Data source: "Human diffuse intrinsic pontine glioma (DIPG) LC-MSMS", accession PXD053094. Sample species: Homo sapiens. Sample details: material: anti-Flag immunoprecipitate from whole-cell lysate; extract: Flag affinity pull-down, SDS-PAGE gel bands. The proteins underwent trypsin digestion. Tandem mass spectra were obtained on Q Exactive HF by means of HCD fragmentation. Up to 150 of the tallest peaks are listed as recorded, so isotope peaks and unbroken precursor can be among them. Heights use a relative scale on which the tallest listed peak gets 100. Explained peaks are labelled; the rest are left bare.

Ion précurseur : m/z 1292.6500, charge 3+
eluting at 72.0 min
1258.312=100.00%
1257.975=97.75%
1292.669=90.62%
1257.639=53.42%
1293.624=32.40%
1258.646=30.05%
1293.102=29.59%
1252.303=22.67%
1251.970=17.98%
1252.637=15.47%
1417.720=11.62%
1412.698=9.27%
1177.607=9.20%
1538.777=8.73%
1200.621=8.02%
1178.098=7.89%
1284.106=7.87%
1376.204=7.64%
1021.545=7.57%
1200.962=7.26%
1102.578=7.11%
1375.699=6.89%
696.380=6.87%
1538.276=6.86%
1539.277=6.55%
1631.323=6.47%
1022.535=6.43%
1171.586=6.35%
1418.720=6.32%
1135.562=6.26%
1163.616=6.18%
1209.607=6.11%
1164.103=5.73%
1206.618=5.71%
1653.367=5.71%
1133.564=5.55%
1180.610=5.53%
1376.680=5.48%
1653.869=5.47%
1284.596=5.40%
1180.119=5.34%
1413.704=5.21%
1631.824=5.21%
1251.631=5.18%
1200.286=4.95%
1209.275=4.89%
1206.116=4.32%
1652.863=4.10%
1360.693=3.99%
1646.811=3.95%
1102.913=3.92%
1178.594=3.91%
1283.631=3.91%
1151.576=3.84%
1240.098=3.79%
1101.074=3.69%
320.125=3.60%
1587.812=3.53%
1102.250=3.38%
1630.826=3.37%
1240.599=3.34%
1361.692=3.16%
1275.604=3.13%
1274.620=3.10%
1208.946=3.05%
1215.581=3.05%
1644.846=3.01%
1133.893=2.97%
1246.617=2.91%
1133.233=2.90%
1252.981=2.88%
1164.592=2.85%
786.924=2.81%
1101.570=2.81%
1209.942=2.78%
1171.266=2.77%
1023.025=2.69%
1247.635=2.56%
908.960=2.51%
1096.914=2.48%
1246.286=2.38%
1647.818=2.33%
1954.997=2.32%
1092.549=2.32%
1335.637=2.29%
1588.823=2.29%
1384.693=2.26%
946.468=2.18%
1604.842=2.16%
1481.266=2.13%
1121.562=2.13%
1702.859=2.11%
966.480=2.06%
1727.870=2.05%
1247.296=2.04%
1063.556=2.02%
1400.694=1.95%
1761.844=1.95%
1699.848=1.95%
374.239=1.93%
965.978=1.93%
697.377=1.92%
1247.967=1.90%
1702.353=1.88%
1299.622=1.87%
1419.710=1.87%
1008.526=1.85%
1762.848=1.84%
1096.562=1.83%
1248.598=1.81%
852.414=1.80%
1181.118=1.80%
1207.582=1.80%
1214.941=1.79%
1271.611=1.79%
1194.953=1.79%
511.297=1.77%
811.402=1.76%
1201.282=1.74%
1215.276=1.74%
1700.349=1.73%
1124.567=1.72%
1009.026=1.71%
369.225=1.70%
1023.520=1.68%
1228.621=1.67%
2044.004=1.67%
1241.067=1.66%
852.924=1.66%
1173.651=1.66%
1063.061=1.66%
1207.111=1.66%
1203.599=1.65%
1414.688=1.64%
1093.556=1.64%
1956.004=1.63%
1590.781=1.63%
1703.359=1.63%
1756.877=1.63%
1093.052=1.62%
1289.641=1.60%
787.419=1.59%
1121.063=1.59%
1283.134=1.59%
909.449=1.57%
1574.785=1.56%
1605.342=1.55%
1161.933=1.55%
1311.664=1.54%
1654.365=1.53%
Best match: unassigned